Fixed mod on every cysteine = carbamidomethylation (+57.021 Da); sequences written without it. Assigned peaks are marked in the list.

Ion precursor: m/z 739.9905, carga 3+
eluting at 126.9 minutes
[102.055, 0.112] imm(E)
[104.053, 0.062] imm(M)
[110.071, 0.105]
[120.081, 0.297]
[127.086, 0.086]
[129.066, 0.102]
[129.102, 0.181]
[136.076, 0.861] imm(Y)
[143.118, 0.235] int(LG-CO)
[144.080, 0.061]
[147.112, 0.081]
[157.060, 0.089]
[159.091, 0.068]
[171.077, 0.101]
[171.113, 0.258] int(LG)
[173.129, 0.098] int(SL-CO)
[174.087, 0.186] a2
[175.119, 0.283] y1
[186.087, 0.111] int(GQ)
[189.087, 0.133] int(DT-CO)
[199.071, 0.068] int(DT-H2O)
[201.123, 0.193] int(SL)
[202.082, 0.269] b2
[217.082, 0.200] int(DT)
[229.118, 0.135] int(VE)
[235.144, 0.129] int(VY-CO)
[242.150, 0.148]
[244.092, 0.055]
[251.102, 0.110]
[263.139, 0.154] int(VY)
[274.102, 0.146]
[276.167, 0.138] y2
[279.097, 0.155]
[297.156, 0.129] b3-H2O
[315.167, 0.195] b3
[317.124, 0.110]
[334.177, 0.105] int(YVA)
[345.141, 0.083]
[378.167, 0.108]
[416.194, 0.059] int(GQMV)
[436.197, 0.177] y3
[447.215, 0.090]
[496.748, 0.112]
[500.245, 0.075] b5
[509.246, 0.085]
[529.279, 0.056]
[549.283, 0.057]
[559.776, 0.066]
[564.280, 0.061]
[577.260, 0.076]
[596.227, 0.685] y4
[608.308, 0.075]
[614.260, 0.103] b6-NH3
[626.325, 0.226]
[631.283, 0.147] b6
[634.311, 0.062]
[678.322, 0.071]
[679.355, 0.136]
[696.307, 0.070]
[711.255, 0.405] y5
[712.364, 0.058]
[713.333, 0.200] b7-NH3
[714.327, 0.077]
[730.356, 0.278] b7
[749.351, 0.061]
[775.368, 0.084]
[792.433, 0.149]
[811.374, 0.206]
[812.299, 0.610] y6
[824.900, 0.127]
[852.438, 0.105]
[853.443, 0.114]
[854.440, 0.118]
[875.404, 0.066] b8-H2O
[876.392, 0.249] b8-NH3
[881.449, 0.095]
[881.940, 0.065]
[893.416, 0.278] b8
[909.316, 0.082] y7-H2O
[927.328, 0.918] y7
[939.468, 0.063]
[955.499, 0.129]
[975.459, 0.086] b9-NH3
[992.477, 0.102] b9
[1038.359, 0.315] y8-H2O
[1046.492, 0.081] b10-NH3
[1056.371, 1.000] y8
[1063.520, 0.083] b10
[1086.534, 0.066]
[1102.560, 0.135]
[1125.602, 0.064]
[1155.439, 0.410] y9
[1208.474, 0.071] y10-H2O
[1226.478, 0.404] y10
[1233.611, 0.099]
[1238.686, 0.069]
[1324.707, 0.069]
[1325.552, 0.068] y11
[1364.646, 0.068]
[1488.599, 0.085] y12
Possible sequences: {"NSLGQMVYVAVEDTDCCTR": "firm"}
Mods: only the fixed ones
Molecular formula: C89H144N26O34S3
Theoretical neutral mass: 2216.9500 Da
Mass error: -0.2 ppm
Intensity explained: 67%
Bonds covered: 16 of 18
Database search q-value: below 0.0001
Species: Mus musculus
Probable co-eluting peptide: DYVFYLAVGNYR (2+), giving b2 279.10, b3 378.17, y4 509.25, y6 679.36, y7 792.43, y8 955.50, y9 1102.56

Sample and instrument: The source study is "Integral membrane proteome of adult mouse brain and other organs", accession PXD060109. Biological source: Mus musculus. Sample details: genotype: wild type; material: kidney; extract: integral membrane fraction (carbonate-extracted); time: adult. Digestion was done with trypsin.